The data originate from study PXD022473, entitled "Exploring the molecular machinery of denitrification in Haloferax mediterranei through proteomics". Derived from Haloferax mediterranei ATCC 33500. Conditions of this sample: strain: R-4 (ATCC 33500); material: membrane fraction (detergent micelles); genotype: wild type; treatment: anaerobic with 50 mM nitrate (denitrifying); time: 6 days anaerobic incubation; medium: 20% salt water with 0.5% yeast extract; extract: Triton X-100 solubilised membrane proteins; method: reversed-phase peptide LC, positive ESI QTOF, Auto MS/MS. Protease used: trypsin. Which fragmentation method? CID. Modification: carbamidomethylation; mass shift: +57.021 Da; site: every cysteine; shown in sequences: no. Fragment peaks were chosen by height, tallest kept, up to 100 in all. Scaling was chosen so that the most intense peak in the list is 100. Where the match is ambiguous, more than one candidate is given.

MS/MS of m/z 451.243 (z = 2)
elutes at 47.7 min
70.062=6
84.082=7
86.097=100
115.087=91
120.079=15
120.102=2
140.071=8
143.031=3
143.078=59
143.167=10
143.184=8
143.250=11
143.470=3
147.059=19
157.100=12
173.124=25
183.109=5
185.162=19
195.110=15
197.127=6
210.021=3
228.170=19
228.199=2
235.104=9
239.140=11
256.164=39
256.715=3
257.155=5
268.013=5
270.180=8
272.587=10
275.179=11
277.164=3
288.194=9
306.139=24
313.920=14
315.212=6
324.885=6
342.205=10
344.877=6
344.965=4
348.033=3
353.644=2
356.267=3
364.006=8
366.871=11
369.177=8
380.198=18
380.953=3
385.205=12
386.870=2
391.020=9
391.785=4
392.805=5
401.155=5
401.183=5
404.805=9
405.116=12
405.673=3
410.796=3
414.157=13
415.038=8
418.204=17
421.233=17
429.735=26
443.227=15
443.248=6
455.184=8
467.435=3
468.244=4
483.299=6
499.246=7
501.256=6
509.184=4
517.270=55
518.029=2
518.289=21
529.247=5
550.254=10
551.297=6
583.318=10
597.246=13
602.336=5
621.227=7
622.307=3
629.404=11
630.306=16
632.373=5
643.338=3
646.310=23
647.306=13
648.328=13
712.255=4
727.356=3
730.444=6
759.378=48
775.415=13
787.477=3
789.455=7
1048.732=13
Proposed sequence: (carb)-VLEVNER [90%]
Mods: carbamylation on the N-terminus | Theoretical neutral mass: 900.4665 Da | Intensity explained: 36% | Bond coverage: 5 of 6 | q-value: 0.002 | Protein match: Elongation factor 1-alpha (tef1A, I3R1H3) | Position in protein: 415-421 | Organism: Haloferax mediterranei | Observed mass: 900.471 Da | Residues the ladder does not order: N5-E6
Interpreted peaks:
imm. L/I: 86.097
a1: 115.087
b1: 143.078
y4: 517.270
b2: 256.164
y5: 646.310
a2: 228.170
y6²⁺: 380.198
y3: 418.204
b3: 385.205
b6: 727.356